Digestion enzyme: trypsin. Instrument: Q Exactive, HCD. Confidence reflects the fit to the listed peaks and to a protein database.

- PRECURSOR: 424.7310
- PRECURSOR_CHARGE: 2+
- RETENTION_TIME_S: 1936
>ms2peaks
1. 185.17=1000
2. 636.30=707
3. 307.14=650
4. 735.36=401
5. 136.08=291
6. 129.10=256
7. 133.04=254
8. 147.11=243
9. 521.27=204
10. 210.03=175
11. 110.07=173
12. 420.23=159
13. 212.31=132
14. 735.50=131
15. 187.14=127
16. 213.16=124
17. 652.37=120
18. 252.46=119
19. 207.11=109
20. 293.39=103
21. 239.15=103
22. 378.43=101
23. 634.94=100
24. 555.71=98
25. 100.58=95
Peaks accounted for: 129.10 is y1-18; 133.04 is imm C(cam); 147.11 is y1; 185.17 is a2; 213.16 is b2; 307.14 is y2; 420.23 is y3; 521.27 is y4; 636.30 is y5; 735.36 is y6
Peptide: IVDTLC[Carbamidomethyl]K
Est. probability: 99%
Other contenders: none
Modifications: carbamidomethylation on C6; Calculated mass: 847.4473 Da; Bonds covered: 6 of 6; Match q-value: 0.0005; Measured neutral mass: 847.447 Da; Residues whose order the peaks leave open: none